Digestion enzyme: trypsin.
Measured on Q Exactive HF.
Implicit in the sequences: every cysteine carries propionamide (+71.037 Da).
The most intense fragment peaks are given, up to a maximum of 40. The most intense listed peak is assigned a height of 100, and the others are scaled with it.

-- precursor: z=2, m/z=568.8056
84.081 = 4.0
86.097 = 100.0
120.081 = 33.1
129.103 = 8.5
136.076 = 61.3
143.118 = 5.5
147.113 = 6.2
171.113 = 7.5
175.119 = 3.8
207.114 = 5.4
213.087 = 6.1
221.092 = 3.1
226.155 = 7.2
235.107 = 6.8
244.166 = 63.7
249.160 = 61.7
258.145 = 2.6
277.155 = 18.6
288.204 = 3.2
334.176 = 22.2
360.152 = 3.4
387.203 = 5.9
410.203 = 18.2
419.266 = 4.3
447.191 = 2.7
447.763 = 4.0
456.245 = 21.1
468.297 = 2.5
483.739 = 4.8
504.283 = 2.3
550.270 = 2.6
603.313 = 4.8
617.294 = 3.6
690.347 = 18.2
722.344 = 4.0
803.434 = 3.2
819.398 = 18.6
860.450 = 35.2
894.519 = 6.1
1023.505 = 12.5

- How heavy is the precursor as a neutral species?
  In daltons, 1135.597, from (m/z − 1.00728) × 2.

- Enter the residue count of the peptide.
  Peptide length = 10 residues.

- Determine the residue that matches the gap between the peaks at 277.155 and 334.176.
  For a gap of 57.021, the match is glycine (G), with residue mass 57.021.

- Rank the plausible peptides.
  IYGISFPDPK, high, 99%

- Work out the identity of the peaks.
  147.113 y1, 244.166 y2, 456.245 y4, 603.313 y5, 690.347 y6, 803.434 y7, 860.450 y8, 1023.505 y9, 277.155 b2, 334.176 b3, 129.103 y1-H2O, 226.155 y2-H2O, 249.160 a2, 143.118 internal GI-CO, 171.113 internal GI, 207.114 internal SF-CO, 213.087 internal PD, 221.092 internal YG, 235.107 internal SF, 258.145 internal GIS, 360.152 internal FPD, 447.191 internal SFPD, 84.081 imm K-NH3, 86.097 imm L/I, 120.081 imm F, 136.076 imm Y

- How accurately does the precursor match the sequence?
  theoretical_mz=568.8030; error=+4.6 ppm.

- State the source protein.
  Threonine--tRNA ligase 1, cytoplasmic (TARS1, Q3ZBV8), residues 297 to 306.

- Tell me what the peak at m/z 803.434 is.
  The identity of the m/z 803.434 peak is y7: the last 7 residues (ISFPDPK), charge 1+.